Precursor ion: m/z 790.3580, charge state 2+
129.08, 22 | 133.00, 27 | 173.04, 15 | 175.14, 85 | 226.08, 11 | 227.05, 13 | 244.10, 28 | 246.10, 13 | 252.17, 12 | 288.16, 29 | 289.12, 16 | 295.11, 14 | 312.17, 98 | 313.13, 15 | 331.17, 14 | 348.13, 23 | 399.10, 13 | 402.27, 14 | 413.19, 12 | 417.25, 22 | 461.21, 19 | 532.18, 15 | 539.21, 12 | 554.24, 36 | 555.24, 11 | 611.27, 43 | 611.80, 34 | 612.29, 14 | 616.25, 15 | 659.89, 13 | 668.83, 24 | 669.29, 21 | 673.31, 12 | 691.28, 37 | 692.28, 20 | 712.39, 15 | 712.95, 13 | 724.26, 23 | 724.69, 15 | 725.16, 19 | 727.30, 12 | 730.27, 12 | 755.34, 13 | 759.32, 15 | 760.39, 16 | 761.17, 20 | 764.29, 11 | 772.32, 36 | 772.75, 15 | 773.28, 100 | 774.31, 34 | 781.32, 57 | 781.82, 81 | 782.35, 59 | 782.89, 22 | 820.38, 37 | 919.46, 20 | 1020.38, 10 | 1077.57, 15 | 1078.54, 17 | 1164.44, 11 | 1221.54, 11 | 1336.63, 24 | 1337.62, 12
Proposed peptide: DQDGSGTVEHHELR (confident)
Modified residues: none; Formula: C63H98N22O26; Cleavages seen: 12 of 13; Species: Homo sapiens; Residues whose order the peaks leave open: D1-Q2
Peak identities:
175.14 → y1
226.08 → b2-H2O
227.05 → b2-NH3
244.10 → b2
288.16 → y2
331.17 → a3
399.10 → b4-NH3
417.25 → y3
532.18 → a6
539.21 → y9(2+)
554.24 → y4
555.24 → y4+i
611.27 → y11(2+)
668.83 → y12(2+)
673.31 → y5-H2O
691.28 → y5
692.28 → y5+i
760.39 → b8
781.82 → precursor-H2O(2+)
820.38 → y6
919.46 → y7
1020.38 → y8
1077.57 → y9
1164.44 → y10
1221.54 → y11
1336.63 → y12
1337.62 → y12+i

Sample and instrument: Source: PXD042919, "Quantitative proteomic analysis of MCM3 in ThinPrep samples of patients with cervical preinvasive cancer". Organism(s): Homo sapiens. The sample: material: cervical cytology cells (ThinPrep liquid-based sample); method: Orbitrap Fusion Lumos, DDA. Proteolytic enzyme: trypsin. MS2 resolution: low (0.5 m/z tolerance).